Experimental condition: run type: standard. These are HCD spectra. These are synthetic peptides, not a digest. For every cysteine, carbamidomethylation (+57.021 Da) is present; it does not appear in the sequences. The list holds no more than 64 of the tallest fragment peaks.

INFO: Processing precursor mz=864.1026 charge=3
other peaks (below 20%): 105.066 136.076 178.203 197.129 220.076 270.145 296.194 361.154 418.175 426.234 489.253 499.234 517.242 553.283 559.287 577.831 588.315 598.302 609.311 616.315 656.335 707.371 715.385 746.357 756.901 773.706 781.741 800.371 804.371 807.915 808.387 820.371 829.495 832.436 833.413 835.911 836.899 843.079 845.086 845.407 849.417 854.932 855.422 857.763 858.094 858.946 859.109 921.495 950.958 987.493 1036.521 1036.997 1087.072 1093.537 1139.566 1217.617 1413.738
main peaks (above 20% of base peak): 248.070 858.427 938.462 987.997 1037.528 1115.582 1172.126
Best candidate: SCLGVVVCTQACTLPDGSRLQLR
Confidence: 0.90
Monoisotopic mass: 2589.2825 Da; Explained intensity: 62%; Order not shown by the fragments: S1-C2, C8-T9, Q10-T13, L14-D16, G17-R23
Ion assignments: 220.08 (a2), 248.07 (b2), 361.15 (b3), 418.18 (b4), 499.23 (b5-H2O), 517.24 (b5), 577.83 (y10++), 588.32 (a6), 598.30 (b6-H2O), 616.32 (b6), 715.39 (b7), 807.92 (y14++), 829.50 (y7), 858.09 (precursor-H2O+++), 858.43 (precursor-NH3+++), 938.46 (y16++), 988.00 (y17++), 1037.53 (y18++), 1087.07 (y19++), 1115.58 (y20++), 1172.13 (y21++)